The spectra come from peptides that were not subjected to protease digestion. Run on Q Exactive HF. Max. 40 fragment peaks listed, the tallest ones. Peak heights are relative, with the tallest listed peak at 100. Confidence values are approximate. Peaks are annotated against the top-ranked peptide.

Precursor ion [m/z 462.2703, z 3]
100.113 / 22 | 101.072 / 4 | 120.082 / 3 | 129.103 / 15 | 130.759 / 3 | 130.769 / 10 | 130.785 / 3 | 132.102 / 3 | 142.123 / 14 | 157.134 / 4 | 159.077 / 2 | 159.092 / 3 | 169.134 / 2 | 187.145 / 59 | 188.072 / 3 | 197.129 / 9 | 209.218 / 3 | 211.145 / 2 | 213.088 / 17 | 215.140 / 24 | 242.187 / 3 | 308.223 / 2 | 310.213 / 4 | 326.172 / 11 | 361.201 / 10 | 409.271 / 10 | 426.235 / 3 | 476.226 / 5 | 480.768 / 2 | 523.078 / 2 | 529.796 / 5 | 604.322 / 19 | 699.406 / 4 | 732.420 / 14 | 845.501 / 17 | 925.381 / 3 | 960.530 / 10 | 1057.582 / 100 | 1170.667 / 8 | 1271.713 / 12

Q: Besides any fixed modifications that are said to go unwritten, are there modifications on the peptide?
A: Negative.

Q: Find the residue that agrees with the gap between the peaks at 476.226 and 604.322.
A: Subtraction gives 128.096, which matches the residue mass of lysine (K) (128.095).

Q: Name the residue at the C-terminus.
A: W = tryptophan.

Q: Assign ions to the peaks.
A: y2 361.201 | y3 476.226 | y4 604.322 | y5 732.420 | y6 845.501 | y7 960.530 | y7++ 480.768 | y8 1057.582 | y9 1170.667 | y10 1271.713 | b2 215.140 | b2-H2O 197.129 | b3-H2O 310.213 | a2 187.145 | int(IP) 211.145 | int(PD) 213.088 | int(IK) 242.187 | int(IPD) 326.172 | W immonium 159.092

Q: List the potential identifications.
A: ITIPDIKKDRW, probability 99%

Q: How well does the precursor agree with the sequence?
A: Theoretical m/z = 462.2698, thus error = +1.2 ppm.

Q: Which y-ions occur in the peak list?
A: y2, y3, y4, y5, y6, y7, y8, y9 and y10.

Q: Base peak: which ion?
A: The signal at m/z 1057.582 corresponds to y8, namely the last 8 residues (PDIKKDRW), charge 1+.